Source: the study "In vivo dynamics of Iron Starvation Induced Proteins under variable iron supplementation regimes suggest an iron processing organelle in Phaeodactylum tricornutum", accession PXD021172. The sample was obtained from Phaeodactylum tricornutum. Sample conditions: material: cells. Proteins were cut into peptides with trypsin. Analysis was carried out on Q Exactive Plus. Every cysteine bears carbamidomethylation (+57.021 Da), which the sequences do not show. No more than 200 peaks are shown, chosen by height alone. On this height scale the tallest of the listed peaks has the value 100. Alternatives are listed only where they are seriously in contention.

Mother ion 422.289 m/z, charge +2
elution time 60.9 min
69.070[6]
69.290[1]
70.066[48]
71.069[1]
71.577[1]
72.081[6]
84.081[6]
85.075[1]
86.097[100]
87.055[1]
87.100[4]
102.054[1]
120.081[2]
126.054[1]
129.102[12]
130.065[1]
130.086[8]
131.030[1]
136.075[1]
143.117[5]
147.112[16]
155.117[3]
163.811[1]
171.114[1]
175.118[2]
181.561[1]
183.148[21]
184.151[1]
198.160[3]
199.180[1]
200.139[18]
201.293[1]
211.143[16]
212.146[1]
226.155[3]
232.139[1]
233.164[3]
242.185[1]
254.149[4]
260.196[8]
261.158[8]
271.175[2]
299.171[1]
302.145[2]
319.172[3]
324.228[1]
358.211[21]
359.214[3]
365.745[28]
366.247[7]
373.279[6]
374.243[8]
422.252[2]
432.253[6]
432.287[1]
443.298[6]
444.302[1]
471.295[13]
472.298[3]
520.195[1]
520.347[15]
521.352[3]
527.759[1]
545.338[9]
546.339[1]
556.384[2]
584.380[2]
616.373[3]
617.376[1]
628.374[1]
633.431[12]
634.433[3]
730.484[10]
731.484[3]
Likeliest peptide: IPLFLLK
Estimated confidence: 99%
Calculated mass: 842.5630 Da
Bonds covered: 6 of 6
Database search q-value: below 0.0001
Fragment ions:
ion	m/z
imm P	70.066
imm P 13C	71.069
imm K-NH3	84.081
imm L/I	86.097
imm L/I 13C	87.100
imm F	120.081
y1-H2O	129.102
y1-NH3	130.086
y1	147.112
a2	183.148
a2 13C	184.151
b2	211.143
b2 13C	212.146
LF-CO internal	233.164
y2-H2O	242.185
y2	260.196
LF internal	261.158
b3	324.228
PLF internal	358.211
PLF internal 13C	359.214
y6^2+	365.745
y6^2+ 13C	366.247
y3	373.279
LFL internal	374.243
a4	443.298
a4 13C	444.302
b4	471.295
b4 13C	472.298
y4	520.347
y4 13C	521.352
a5	556.384
b5	584.380
y5	633.431
y5 13C	634.433
y6	730.484
y6 13C	731.484